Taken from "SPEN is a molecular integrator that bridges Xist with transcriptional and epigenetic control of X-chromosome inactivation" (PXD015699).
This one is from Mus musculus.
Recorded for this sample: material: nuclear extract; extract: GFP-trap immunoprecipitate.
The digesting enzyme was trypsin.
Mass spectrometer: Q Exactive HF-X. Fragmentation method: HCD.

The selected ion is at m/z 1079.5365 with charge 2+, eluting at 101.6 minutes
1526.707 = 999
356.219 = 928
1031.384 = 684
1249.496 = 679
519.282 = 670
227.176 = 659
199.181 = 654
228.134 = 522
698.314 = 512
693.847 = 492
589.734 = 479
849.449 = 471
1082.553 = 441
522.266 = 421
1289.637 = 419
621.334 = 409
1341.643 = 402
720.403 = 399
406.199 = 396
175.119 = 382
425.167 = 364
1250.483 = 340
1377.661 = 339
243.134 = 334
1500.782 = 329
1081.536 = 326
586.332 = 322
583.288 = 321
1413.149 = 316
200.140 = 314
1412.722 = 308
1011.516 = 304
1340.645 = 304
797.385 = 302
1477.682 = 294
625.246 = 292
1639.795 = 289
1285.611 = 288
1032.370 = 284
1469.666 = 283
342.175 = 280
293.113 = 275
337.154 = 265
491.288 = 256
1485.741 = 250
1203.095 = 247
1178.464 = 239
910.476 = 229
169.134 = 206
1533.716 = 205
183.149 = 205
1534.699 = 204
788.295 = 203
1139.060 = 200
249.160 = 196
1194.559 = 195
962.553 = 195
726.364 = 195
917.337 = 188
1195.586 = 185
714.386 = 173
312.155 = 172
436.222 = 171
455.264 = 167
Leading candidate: IIEYIGEEEATLVDFVCSK
Match confidence: firm
Modified residues: none; Chemical formula: C97H152N20O33S; Theoretical neutral mass: 2157.0551 Da; Precursor mass error: +1.5 ppm; Explained intensity: 38%; Backbone bonds with an ion: 14 of 18; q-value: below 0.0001; Protein's organism: Mus musculus; Precursor neutral mass: 2157.058 Da
Interpreted peaks: {"337.154": "y3 +CSK", "436.222": "y4 +V", "583.288": "y5 +F", "698.314": "y6 +D", "797.385": "y7 +V", "910.476": "y8 +L", "1011.516": "y9 +T", "1082.553": "y10 +A", "1340.645": "y12 +EE", "1469.666": "y13 +E", "1526.707": "y14 +G", "1639.795": "y15 +I", "227.176": "b2 +II", "356.219": "b3 +E", "519.282": "b4 +Y", "1194.559": "y11-NH3", "199.181": "a2", "491.288": "a4", "406.199": "int IEY", "1341.643": "y12 13C"}